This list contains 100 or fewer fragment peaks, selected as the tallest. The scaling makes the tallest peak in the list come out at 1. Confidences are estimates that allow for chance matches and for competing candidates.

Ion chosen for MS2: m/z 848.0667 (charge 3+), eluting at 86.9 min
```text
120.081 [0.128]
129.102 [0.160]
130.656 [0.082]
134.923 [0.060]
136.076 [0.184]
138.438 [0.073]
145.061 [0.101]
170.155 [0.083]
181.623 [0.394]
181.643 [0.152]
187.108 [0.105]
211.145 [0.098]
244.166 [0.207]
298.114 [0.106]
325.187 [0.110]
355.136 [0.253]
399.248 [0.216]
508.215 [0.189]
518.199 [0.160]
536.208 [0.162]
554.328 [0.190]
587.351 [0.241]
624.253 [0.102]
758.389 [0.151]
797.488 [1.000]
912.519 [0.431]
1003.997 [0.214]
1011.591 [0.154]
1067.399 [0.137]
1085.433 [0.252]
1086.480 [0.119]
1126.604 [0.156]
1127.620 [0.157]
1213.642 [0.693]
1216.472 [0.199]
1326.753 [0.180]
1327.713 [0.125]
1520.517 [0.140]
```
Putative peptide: SGGGGGYGSGSGFGMISDVDPINTKPK
How sure: 90%
Formula: C108H168N30O39S | Calculated mass: 2541.1806 Da | Intensity explained: 73% | Cleavages seen: 11 of 26 | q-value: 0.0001 | Neutral mass: 2541.178 Da | Order not shown by the fragments: S1-G2, G3-Y7, G8-G14, P21-I22, N23-K25, P26-K27
Fragment matches: Imm-F 120.081; y(1)-H2O 129.102; Imm-Y 136.076; b(2) 145.061; int PI 211.145; y(2) 244.166; b(5)-H2O 298.114; int PIN 325.187; b(6)-H2O 355.136; y(7)²⁺ 399.248; a(7) 508.215; b(7)-H2O 518.199; b(7) 536.208; int PINTK 554.328; y(5) 587.351; y(7) 797.488; y(8) 912.519; y(20)²⁺ 1003.997; y(9) 1011.591; b(14) 1085.433; y(10) 1126.604; y(11) 1213.642; b(15) 1216.472

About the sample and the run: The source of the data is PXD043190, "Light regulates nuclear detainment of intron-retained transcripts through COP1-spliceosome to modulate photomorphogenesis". The sample was obtained from Arabidopsis thaliana. Experimental condition: genotype: DCS1 overexpression (YFP tag); treatment: immunoprecipitation bait DCS1 (YFP tag). Proteolysis was carried out with trypsin. The instrument in this experiment was Orbitrap Fusion; ions were fragmented by HCD.